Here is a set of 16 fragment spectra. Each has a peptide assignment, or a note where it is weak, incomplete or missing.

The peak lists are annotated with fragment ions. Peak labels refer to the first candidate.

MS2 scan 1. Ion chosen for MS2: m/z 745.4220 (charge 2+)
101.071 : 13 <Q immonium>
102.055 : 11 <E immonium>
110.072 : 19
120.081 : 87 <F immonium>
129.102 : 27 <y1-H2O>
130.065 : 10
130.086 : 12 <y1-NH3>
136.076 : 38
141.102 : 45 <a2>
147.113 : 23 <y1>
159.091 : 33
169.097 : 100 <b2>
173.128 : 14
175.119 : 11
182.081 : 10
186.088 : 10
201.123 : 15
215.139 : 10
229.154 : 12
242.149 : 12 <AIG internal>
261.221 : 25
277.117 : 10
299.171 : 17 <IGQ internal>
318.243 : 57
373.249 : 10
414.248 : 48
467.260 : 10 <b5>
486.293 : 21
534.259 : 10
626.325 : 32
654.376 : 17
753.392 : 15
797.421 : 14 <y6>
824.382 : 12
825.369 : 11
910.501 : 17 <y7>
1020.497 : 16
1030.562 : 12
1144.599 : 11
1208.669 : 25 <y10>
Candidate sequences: {"PAIGQLLNFEFLK": "confident"}

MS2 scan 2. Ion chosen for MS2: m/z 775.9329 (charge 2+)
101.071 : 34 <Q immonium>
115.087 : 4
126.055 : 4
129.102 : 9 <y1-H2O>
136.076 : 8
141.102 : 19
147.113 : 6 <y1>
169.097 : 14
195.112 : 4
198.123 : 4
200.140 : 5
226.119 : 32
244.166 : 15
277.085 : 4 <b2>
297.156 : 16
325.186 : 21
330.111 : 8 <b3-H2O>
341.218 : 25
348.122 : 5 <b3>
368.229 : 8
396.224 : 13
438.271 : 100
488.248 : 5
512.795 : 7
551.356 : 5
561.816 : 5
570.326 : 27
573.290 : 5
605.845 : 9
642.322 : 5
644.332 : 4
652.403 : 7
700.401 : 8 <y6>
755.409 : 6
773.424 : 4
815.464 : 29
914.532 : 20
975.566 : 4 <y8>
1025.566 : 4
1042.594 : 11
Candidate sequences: {"EM[+15.9949]ALIFKPVQTQK isolated at M+2": "leaning"}

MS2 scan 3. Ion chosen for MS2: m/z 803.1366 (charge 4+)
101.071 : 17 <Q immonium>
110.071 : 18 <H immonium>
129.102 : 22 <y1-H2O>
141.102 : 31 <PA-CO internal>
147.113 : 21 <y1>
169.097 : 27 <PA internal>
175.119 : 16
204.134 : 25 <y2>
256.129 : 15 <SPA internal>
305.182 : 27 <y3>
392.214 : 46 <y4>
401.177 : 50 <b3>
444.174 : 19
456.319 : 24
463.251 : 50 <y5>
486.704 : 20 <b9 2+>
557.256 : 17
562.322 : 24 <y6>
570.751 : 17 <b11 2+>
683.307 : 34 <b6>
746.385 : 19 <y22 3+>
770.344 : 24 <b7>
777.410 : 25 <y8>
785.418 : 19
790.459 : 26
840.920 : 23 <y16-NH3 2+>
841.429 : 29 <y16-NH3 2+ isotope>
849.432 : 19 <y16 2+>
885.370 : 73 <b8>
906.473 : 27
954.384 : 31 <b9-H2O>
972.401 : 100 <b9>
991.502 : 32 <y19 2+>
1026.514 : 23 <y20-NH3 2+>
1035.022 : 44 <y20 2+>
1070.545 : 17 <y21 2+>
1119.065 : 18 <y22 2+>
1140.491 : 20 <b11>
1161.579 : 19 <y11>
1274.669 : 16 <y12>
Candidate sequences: {"DERPGQSDSPASGNLQSAHLQQQSQVASTGK isolated at M+1": "confident"}

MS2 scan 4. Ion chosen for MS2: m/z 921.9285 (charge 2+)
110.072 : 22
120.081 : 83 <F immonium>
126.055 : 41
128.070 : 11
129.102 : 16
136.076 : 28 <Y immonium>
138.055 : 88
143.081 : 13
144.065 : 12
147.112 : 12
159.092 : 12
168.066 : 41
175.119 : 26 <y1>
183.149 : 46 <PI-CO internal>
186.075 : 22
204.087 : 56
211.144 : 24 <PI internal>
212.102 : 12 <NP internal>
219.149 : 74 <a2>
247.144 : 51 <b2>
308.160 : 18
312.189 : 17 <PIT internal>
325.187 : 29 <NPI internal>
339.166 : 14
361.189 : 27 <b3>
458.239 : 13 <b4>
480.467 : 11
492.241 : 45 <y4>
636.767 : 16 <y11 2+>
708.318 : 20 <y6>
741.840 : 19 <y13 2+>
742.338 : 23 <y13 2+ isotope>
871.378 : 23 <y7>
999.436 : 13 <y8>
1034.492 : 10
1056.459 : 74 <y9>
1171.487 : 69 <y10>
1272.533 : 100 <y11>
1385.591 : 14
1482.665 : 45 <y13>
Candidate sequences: {"FVNPITN[+0.9840]GQYTDSTER": "confident"}

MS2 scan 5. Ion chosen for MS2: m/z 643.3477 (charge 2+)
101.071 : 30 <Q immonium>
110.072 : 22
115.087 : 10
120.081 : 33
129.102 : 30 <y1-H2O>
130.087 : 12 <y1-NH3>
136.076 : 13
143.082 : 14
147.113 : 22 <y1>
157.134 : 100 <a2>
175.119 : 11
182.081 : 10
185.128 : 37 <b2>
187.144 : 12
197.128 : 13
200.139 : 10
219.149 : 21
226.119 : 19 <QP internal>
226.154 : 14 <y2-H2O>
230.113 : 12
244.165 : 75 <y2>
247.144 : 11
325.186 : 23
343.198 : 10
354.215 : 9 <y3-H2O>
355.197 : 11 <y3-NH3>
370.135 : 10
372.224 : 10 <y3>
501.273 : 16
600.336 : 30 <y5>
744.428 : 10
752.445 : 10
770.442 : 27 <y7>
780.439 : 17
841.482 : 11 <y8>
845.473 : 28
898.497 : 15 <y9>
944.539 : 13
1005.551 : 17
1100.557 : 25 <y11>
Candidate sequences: {"AISN[+0.9840]GAGIVEQPK isolated at M+1": "fairly confident"}

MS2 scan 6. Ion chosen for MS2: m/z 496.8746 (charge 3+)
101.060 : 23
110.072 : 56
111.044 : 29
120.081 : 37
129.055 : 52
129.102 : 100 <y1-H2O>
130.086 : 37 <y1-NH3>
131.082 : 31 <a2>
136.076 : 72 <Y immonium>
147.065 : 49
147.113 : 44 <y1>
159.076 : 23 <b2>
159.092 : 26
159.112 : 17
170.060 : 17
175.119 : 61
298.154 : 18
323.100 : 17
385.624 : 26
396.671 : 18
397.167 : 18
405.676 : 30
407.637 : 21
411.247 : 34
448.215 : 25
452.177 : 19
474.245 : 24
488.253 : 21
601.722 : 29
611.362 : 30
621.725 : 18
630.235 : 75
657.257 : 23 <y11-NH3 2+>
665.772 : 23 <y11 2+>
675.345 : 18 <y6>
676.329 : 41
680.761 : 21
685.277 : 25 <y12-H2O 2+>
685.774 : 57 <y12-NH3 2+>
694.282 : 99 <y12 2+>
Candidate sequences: {"TGNYNEPPPNYGK with a calcium ion in place of two protons (+37.947 Da) (unlocalised)": "tentative"}

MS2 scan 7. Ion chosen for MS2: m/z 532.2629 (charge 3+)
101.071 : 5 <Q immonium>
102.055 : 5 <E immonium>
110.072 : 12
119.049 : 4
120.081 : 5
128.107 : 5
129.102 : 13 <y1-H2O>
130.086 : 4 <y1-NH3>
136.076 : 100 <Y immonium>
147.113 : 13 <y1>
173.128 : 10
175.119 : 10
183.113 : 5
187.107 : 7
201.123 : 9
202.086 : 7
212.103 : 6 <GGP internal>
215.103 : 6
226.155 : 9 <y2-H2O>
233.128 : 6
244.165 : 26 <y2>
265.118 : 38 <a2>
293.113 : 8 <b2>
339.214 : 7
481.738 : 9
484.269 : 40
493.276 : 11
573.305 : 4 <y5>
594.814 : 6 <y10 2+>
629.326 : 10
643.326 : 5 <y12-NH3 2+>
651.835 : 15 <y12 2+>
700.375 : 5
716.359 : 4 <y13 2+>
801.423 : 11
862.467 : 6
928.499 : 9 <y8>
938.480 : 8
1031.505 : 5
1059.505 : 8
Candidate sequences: {"YEGGPYGQR[+14.0157]PMTPK": "fairly confident"}

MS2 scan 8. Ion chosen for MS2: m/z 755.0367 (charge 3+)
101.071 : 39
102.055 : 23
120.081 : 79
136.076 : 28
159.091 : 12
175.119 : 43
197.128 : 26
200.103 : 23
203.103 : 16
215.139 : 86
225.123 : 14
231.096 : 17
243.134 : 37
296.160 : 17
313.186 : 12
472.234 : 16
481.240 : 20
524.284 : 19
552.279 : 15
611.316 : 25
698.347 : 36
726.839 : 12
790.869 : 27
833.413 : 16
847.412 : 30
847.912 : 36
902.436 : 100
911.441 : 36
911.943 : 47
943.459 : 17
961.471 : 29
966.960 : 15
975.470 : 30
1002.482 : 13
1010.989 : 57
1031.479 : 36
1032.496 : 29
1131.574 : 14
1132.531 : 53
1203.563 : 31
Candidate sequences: no reliable match

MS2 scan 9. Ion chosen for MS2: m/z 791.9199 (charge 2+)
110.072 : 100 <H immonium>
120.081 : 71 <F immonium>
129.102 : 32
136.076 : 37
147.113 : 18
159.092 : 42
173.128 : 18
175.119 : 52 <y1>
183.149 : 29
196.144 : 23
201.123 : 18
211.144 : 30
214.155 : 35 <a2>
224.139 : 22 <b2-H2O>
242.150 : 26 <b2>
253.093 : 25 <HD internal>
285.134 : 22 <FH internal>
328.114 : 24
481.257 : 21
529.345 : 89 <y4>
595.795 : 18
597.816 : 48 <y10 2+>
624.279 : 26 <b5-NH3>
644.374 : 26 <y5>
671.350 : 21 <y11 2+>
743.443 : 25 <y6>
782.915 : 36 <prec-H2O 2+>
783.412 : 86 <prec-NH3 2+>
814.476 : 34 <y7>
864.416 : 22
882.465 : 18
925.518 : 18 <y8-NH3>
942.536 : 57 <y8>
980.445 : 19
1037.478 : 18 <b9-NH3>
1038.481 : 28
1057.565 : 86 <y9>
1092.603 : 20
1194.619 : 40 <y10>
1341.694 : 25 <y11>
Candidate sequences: {"QLFHDQAVDIQIR": "confident"}

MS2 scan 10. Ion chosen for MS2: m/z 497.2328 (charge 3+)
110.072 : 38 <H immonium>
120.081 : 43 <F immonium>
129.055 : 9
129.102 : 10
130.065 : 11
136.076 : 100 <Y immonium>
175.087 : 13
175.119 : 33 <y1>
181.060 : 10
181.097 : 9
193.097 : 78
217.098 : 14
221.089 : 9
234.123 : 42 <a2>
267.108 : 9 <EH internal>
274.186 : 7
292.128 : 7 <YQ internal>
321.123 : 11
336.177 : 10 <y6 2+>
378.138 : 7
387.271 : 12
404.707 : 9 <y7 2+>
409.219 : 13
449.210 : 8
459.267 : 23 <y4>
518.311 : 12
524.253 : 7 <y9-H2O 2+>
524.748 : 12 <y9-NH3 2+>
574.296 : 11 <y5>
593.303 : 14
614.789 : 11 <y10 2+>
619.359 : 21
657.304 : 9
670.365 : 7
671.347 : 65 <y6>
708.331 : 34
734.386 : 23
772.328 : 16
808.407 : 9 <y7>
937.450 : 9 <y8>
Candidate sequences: {"NFYQEHPN[+0.9840]VANR": "fairly confident"}

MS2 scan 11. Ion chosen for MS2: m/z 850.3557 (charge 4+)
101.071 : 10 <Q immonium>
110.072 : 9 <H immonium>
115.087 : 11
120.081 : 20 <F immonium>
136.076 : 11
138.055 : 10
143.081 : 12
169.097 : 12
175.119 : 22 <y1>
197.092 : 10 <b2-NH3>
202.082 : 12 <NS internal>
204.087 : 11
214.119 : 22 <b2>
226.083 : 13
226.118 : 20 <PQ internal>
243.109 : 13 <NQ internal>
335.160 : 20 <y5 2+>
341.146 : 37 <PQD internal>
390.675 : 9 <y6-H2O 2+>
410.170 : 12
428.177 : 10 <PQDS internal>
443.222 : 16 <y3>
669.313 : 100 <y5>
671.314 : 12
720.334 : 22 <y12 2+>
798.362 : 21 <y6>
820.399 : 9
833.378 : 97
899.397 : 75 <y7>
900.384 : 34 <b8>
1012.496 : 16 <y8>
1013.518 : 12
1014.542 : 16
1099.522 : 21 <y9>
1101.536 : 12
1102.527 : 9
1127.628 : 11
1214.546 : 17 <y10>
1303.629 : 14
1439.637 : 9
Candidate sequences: {"VNSNQNQN[+0.9840]GNSNGHDDDFPQDSITEPEHMR isolated at M+1": "tentative", "VNSNQNQNGNSN[+0.9840]GHDDDFPQDSITEPEHMR isolated at M+1": "doubtful", "VNSNQN[+0.9840]QNGNSNGHDDDFPQDSITEPEHMR isolated at M+1": "doubtful", "VNSN[+0.9840]QNQNGNSNGHDDDFPQDSITEPEHMR isolated at M+1": "doubtful"}

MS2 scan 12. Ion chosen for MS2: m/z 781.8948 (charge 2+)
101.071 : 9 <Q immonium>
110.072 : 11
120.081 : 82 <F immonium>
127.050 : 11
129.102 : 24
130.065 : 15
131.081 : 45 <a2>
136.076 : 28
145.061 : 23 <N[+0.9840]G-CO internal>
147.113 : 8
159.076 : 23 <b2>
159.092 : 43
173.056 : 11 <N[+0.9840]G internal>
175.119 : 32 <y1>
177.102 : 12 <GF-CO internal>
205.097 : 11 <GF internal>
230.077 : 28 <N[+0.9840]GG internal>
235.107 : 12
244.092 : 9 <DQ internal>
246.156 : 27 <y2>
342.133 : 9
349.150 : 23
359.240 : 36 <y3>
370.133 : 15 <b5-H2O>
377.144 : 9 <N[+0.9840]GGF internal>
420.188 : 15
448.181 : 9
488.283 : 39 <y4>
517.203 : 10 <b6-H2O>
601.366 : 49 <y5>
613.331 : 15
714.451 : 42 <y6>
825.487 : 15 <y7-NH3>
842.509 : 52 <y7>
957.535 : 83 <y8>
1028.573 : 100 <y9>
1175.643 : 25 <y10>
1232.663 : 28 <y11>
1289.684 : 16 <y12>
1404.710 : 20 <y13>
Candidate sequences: {"SAN[+0.9840]GGFADQLLELAR": "fairly confident"}

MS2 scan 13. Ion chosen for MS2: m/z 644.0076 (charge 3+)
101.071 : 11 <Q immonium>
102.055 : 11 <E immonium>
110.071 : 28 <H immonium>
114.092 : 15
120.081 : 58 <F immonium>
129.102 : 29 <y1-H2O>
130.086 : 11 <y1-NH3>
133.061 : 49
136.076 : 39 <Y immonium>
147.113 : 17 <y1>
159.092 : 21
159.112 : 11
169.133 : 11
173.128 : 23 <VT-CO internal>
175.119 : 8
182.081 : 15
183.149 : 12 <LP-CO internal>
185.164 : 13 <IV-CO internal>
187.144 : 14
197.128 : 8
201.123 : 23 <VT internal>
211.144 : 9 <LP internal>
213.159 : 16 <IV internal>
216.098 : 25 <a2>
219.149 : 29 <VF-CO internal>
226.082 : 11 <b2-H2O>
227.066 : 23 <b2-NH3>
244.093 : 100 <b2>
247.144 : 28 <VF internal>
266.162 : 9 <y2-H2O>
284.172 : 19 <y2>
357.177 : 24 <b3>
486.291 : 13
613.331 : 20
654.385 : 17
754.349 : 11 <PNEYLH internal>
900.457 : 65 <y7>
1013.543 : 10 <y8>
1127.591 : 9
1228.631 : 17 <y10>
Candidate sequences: {"N[+0.9840]QIVFVTNLPNEYLHK": "fairly confident"}

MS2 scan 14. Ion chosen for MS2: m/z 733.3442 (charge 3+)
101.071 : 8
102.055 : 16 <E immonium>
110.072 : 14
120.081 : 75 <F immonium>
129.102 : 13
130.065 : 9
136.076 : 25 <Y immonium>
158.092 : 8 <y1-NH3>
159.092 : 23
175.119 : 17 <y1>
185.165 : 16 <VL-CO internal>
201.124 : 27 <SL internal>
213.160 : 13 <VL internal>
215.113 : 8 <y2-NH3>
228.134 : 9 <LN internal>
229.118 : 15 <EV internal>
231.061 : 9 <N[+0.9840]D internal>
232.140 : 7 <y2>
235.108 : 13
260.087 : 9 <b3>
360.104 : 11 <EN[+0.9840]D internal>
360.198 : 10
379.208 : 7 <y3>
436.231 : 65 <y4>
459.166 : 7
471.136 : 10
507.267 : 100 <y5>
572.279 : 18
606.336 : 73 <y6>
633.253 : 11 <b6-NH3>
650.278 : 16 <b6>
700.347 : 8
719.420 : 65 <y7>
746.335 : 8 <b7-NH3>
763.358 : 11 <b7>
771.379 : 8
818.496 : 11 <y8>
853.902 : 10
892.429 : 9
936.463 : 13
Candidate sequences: {"DGSLNYIEEN[+0.9840]DEVLVAGFGR": "fairly confident"}

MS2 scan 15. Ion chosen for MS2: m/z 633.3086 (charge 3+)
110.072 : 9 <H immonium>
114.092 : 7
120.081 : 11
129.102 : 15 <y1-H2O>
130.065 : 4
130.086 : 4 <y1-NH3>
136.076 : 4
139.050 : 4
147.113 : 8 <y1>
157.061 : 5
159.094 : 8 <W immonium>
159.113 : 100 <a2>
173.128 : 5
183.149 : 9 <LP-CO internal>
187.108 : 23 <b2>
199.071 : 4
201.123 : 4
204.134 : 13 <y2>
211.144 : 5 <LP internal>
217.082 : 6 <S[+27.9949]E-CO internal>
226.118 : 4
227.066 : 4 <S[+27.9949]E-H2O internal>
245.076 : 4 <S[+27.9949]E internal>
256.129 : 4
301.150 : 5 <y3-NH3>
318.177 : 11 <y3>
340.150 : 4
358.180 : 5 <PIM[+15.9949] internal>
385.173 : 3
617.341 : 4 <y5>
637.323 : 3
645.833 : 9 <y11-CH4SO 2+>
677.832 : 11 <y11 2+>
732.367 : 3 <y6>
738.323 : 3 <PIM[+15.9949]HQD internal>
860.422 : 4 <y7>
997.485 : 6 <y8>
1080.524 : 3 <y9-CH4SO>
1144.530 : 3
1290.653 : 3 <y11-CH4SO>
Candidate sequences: {"SVS[+27.9949]ELPIM[+15.9949]HQDWLNGK": "doubtful", "[+27.9949]-SVSELPIM[+15.9949]HQDWLNGK": "doubtful"}

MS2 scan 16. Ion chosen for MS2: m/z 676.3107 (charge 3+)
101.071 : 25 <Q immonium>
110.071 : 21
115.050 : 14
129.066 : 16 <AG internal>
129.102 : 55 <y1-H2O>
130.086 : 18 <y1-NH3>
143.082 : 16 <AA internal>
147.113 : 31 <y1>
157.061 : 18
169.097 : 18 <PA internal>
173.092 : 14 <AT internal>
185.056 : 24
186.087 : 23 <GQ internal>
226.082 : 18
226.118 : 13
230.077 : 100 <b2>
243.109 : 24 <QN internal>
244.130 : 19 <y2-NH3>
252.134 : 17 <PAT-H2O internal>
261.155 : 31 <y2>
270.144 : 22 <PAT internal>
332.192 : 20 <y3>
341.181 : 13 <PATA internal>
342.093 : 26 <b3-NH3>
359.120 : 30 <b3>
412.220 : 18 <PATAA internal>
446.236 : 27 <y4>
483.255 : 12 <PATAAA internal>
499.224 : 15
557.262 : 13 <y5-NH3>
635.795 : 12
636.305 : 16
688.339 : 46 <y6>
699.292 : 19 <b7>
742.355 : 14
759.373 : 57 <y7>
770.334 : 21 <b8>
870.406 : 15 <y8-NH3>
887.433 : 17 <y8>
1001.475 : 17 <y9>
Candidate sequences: {"N[+0.9840]NEPATAAAGQNQANQNANK": "tentative", "NN[+0.9840]EPATAAAGQNQANQNANK": "tentative"}

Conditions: The sample is from Drosophila melanogaster. Cleaved with trypsin. Instrument = Q Exactive; fragmentation = HCD.